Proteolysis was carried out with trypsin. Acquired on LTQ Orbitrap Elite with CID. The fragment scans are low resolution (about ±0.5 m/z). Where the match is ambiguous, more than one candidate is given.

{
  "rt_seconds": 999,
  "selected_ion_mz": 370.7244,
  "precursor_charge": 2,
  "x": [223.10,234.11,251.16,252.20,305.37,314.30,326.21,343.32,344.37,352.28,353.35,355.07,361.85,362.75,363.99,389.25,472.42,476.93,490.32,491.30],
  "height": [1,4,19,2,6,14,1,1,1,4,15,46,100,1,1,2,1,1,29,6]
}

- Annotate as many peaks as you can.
  490.32: y5
314.30: y6 2+
251.16: b2
352.28: b3
305.37: y6-H2O 2+
234.11: b2-NH3
361.85: precursor-H2O 2+
491.30: y5 isotope

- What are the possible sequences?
  IHTKGGK (90%)

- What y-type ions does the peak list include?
  y5 and y6.

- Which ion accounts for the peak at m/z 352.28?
  At m/z 352.28 the ion is b3, which denotes the first 3 residues (IHT), charge 1+.